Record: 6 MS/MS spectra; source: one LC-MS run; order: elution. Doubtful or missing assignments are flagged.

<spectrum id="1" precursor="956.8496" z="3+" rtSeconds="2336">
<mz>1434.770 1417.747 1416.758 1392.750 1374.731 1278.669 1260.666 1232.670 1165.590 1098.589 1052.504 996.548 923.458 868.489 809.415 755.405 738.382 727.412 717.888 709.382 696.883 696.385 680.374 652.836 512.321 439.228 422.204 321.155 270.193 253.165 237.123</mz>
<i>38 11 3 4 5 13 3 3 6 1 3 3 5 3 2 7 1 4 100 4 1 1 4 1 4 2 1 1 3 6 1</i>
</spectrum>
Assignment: unknown

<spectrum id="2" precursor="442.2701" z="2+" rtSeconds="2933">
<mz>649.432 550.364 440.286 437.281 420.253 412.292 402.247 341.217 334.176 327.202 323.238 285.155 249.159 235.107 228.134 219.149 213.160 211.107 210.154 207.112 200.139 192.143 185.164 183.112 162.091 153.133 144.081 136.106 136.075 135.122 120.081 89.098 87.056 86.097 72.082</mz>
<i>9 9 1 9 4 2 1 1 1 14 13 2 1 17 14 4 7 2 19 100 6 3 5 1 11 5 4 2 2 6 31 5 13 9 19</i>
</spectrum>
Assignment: SFVLNLGK(+6), confident
Labelled peaks: 72.08: immonium V, 86.10: immonium L/I, 87.06: immonium N, 120.08: immonium F, 135.12: y1-18, 136.11: y1-17, 153.13: y1, 185.16: VL-28 internal, 192.14: y2-18, 200.14: LN-28 internal, 207.11: a2, 210.15: y2, 213.16: VL internal, 228.13: LN internal, 235.11: b2, 285.16: NLG internal, 323.24: y3, 327.20: VLN internal, 334.18: b3, 341.22: LNL internal, 420.25: y4-17, 437.28: y4, 440.29: VLNL internal, 550.36: y5, 649.43: y6

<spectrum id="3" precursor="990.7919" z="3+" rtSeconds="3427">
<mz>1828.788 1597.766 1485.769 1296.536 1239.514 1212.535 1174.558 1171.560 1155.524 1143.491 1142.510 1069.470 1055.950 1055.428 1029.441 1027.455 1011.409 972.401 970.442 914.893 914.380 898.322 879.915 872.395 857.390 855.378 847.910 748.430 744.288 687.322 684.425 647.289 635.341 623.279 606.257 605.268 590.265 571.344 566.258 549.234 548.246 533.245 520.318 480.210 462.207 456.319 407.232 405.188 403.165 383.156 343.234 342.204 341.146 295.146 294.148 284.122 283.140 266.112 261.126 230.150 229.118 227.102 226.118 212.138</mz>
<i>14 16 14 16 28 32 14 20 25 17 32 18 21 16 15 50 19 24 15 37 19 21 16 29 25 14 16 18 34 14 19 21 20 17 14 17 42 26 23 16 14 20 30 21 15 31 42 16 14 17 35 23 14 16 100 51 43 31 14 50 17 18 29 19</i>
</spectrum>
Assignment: GPEGPQGPP(ox)GHQGPP(ox)GPDEC(cam)EILDIIM(ox)K, unlikely
Labelled peaks: 230.15: y2-64, 266.11: b3-18, 283.14: GPQ internal, 284.12: b3, 294.15: y2, 341.15: b4, 342.20: ILD internal, 343.23: y3-64, 383.16: P(ox)GPD internal, 403.17: C(cam)EI internal, 405.19: PP(ox)GH internal, 407.23: y3, 456.32: y4-64, 480.21: PP(ox)GPD internal, 520.32: y4, 533.25: PP(ox)GHQ internal, 548.25: b6-18, 549.23: b6-17, 566.26: b6, 571.34: y5-64, 590.27: PP(ox)GHQG internal, 605.27: b7-18, 606.26: b7-17, 623.28: b7, 635.34: y5, 684.43: y6-64, 744.29: PDEC(cam)EI internal, 748.43: y6, 872.40: b10-18, 879.92: y15^2+, 1027.46: b11, 1055.43: b21^2+, 1155.52: b12, 1174.56: y21^2+, 1212.54: b13

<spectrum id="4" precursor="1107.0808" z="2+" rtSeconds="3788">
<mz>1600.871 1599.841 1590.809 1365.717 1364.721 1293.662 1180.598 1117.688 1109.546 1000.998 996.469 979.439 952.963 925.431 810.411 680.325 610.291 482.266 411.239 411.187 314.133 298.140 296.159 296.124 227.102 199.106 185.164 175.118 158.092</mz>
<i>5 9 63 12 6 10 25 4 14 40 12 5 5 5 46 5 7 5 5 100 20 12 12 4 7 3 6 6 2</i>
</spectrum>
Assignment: VIPPTDPEALALADSLGSQYR, confident
Labelled peaks: 158.09: y1-17, 175.12: y1, 185.16: a2, 199.11: PT internal, 227.10: PE internal, 296.12: PTD-18 internal, 296.16: PPT internal, 298.14: PEA internal, 314.13: PTD internal, 411.19: PPTD internal, 610.29: y5, 810.41: y7, 925.43: y8, 979.44: y9-17, 996.47: y9, 1001.00: y19^2+, 1109.55: y10, 1180.60: y11, 1293.66: y12, 1364.72: y13, 1590.81: y15

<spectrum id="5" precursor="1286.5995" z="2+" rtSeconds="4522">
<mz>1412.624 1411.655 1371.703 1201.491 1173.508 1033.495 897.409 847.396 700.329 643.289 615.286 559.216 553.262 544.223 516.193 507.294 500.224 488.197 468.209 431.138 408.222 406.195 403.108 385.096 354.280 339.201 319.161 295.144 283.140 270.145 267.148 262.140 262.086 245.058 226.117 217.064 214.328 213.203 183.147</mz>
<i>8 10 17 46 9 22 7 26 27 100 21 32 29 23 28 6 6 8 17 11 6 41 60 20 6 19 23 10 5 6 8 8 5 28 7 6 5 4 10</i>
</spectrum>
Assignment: M(ox)D(-h2o)WLVPATC(cam)EPIQSVFFFSGDK, probable
Labelled peaks: 217.06: a2, 245.06: b2, 262.09: TC(cam) internal, 262.14: y2, 267.15: FF-28 internal, 270.15: PAT internal, 295.14: FF internal, 319.16: y3, 339.20: PIQ internal, 406.20: y4, 431.14: b3, 544.22: b4, 553.26: y5, 559.22: PATC(cam)E internal, 643.29: b5, 700.33: y6, 847.40: y7, 1033.50: y9, 1173.51: a10, 1201.49: b10, 1371.70: y12, 1411.66: b12

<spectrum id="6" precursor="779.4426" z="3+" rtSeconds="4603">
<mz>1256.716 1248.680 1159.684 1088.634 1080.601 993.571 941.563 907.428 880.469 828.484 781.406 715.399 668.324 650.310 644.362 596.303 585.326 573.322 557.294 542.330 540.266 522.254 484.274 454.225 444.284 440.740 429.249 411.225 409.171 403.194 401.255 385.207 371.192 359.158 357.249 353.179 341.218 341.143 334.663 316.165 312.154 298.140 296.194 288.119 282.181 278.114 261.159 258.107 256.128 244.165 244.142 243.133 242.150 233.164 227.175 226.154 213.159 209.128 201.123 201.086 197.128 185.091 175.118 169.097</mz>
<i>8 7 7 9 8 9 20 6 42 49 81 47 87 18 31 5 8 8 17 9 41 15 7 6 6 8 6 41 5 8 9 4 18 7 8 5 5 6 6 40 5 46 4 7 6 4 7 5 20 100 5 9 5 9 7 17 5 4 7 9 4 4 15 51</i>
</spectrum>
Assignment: PAELEQIVLSPAFILAAESLPK, confident
Labelled peaks: 169.10: b2, 185.09: SP internal, 201.09: AE internal, 201.12: LS internal, 213.16: IV internal, 226.15: y2-18, 227.18: IL internal, 233.16: FI-28 internal, 242.15: QI internal, 243.13: EL internal, 244.17: y2, 256.13: SPA internal, 258.11: EQ internal, 261.16: FI internal, 288.12: AES internal, 298.14: b3, 316.17: PAF internal, 341.22: QIV internal, 353.18: LEQ-18 internal, 357.25: y3, 359.16: AAES internal, 371.19: LEQ internal, 385.21: LAAE internal, 403.19: SPAF internal, 411.23: b4, 429.25: PAFI internal, 444.28: y4, 484.27: LEQI internal, 522.25: b5-18, 540.27: b5, 542.33: PAFIL internal, 573.32: y5, 644.36: y6, 650.31: b6-18, 668.32: b6, 715.40: y7, 781.41: b7, 828.48: y8, 880.47: b8, 941.56: y9, 993.57: b9, 1080.60: b10, 1088.63: y10, 1159.68: y11, 1248.68: b12, 1256.72: y12

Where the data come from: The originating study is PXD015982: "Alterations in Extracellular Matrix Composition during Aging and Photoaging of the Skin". Taxon: Homo sapiens. Experimental condition: material: skin, forearm (sun-exposed). Proteins were cut into peptides with trypsin. The instrument in this experiment was LTQ Orbitrap Velos.